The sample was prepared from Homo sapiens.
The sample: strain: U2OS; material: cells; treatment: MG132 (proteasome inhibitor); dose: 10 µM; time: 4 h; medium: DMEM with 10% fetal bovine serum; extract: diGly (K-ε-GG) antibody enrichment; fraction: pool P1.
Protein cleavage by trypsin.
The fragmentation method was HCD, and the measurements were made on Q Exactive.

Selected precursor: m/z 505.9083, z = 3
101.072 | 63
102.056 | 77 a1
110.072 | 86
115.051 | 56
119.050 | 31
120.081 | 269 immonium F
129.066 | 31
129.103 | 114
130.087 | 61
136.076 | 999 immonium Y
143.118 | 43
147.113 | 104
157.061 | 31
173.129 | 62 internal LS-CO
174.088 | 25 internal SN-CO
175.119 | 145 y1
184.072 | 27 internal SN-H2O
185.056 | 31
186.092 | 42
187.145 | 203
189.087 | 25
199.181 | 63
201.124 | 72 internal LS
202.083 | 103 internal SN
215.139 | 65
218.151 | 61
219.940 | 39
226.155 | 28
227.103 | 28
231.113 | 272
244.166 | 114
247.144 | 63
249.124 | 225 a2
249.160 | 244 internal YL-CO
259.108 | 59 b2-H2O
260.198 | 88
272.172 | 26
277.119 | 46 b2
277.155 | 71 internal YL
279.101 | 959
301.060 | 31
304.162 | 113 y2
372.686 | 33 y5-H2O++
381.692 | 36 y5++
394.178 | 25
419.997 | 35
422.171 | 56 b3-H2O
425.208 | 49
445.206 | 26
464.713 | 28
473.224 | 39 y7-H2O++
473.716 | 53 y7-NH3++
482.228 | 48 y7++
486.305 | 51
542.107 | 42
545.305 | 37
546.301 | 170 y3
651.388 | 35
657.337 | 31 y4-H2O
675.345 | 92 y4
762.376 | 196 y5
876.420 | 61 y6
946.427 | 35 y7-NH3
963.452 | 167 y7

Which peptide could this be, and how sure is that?
* EFYLSNSEK(+114.04)ER, 99%

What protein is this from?
Palmitoyltransferase ZDHHC20 (ZDHHC20, Q5W0Z9), residues 83 to 93.